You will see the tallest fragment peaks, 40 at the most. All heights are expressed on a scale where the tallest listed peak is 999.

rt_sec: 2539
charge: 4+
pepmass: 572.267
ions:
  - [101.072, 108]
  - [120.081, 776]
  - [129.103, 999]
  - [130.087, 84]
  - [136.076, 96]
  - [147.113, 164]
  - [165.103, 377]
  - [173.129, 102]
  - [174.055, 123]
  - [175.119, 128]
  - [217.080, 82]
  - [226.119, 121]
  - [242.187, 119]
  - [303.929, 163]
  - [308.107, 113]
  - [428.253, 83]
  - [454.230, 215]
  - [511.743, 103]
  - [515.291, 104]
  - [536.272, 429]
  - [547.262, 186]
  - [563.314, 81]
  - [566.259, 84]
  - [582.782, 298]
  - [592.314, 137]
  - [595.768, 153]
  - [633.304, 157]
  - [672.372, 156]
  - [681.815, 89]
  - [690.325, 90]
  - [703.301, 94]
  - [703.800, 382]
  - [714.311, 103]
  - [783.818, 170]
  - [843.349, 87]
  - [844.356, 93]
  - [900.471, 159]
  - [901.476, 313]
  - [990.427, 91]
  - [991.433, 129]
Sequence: KLGEM(+15.99)W(+31.99)NNTAADDKQPYEK, fairly confident, 85% / something else, doubtful, 15%
Monoisotopic mass: 2285.0270 Da
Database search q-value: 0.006
Organism: Mus musculus
Fragment matches: 129.103 y1-H2O, 536.272 y4, 582.782 y10²⁺, 454.230 y7²⁺, 547.262 y9²⁺, 147.113 y1, 633.304 y11²⁺, 242.187 b2, 101.072 imm Q, 511.743 y8²⁺, 136.076 imm Y, 690.325 y12²⁺, 681.815 y12-NH3²⁺, 130.087 y1-NH3, 428.253 b4

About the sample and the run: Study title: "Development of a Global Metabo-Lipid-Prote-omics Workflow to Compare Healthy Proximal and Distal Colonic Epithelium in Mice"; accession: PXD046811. Sampled organism(s): Mus musculus. Sample conditions: genotype: wild type; health: healthy. Cleaved with trypsin. The spectra come from Q Exactive HF-X, and fragmentation was by HCD.